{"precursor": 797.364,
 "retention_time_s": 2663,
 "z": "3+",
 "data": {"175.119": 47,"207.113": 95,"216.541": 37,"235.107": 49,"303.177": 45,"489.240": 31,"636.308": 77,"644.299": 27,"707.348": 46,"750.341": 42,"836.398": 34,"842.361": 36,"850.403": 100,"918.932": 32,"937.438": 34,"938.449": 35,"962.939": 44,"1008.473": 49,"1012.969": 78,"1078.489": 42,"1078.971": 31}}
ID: AYMTSHSIPDGSIATEAFGEQR, carrying a sodium ion in place of a proton (+21.982 Da) at an undetermined site
Conf.: highly likely
Precursor neutral mass: 2389.070 Da
Marked peaks: 850.403 = y16^2 | 207.113 = a2 | 1012.969 = y19^2 | 636.308 = y5 | 1008.473 = y9 | 235.107 = b2 | 175.119 = y1 | 707.348 = y6 | 303.177 = y2 | 1078.489 = y20^2 | 750.341 = y14^2 | 842.361 = b16^2 | 938.449 = y8 M+1 | 836.398 = y7 | 937.438 = y8 | 918.932 = y17^2 | 489.240 = y4

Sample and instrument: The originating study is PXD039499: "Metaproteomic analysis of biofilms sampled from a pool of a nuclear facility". Biofilms were scraped from the walls of a nuclear facility storage pool at four locations. Each sample was analysed once by metaproteomics to identify taxa and compare the functions of the two main genera. Bead-beating extraction, short SDS-PAGE band, reduction and alkylation, trypsin digestion; nanoLC on C18, 60 min gradient, Q Exactive HF data-dependent top20. The sample: organism: biofilm bacterial community (Sphingomonas, Caulobacter, Acidovorax); material: biofilm scraped from pool wall; setting: storage pool for radioactive materials in a nuclear facility. Protease: trypsin. MS instrument: Q Exactive HF.